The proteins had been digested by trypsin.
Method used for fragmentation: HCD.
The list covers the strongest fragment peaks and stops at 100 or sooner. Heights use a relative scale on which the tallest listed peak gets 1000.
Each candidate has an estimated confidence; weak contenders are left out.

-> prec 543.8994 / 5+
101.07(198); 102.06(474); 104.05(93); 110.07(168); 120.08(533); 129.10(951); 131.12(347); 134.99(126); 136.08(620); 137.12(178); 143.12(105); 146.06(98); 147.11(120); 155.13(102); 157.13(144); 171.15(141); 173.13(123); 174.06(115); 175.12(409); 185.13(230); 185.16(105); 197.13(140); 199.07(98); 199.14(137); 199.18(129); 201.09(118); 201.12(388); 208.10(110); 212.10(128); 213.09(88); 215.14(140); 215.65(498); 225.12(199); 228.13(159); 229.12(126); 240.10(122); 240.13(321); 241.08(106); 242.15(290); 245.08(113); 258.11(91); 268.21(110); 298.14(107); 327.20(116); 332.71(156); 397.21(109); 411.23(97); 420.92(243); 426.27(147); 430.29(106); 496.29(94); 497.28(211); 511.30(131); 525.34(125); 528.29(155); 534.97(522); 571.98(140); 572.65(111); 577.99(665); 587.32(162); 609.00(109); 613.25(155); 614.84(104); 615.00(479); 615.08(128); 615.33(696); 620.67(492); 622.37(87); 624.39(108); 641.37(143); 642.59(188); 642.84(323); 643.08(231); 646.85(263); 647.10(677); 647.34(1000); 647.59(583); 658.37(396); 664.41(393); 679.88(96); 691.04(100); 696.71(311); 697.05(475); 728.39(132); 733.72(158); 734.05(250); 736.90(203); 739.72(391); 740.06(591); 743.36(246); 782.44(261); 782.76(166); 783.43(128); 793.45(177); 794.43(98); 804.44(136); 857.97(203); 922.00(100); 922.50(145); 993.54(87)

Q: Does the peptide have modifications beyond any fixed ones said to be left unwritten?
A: No, there is none to report.

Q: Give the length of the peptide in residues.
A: It contains 22 residues.

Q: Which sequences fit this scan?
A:
1. LQEKEDLQELNDRLAVYIDRVR, 99%

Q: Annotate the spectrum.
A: {"imm(Q)": 101.07, "imm(E)": 102.06, "imm(Y)": 136.08, "y1": 175.12, "y3++": 215.65, "b2-NH3": 225.12, "b2": 242.15, "y6++": 411.23, "y10+++": 420.92, "y3": 430.29, "y8++": 496.29, "y12+++": 497.28, "y4-NH3": 528.29, "y13+++": 534.97, "y14+++": 577.99, "y15+++": 620.67, "y10-NH3++": 622.37, "y5-NH3": 641.37, "y16+++": 658.37, "y11-NH3++": 679.88, "y17+++": 696.71, "y17+++ iso1": 697.05, "y12-NH3++": 736.90, "y18+++": 739.72, "y18+++ iso1": 740.06, "b6": 743.36, "y13-NH3++": 793.45, "y6-NH3": 804.44, "y14-NH3++": 857.97, "y15-NH3++": 922.00, "y15-NH3++ iso1": 922.50}